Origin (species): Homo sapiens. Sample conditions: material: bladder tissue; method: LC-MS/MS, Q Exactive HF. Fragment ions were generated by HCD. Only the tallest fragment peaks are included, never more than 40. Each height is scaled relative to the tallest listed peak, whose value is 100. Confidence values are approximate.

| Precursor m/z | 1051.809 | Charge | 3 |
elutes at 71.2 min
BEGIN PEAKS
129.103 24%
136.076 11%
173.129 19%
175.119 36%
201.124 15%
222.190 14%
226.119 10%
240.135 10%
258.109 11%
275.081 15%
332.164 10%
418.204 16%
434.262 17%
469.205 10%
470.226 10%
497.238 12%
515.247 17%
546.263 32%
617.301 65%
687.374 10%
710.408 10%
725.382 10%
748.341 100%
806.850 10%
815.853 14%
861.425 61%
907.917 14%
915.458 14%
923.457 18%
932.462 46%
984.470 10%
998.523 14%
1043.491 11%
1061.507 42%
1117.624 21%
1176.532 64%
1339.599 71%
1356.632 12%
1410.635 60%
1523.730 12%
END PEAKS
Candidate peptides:
1. Q[+0.9840]KQEPLGSDSEGVNC[+57.0215]LAYDEAIMAQQDR, 0.85
2. QKQ[+0.9840]EPLGSDSEGVNC[+57.0215]LAYDEAIMAQQDR, 0.15
The peaks do not settle the modification site.
Modified residues: deamidation on Q1 and carbamidomethylation on C15
Calculated monoisotopic mass: 3152.4027 Da
Matched intensity: 79%
Backbone bonds with an ion: 16 of 27
Taxon: Homo sapiens
Observed mass: 3152.405 Da
Residues whose order the peaks leave open: Q1-E4, P5-L6, G7-D9, S10-V13, N14-C15, Q26-D27
Annotation (first sequence): y1 +R (175.119), y3 +QD (418.204), y4 +Q (546.263), y5 +A (617.301), y6 +M (748.341), y7 +I (861.425), y8 +A (932.462), y9 +E (1061.507), y10 +D (1176.532), y11 +Y (1339.599), y12 +A (1410.635), y13 +L (1523.730), b4 (515.247), b6 +PL (725.382), b9 +GSD (984.470), b13 (1356.632), b15++ +NC[+57.0215] (815.853), b17++ +LA (907.917), y9-H2O (1043.491), b2-H2O (240.135), b4-H2O (497.238), b15-H2O++ (806.850), internal QE (258.109), internal NC[+57.0215] (275.081), internal PLGSD (470.226), immonium Y (136.076)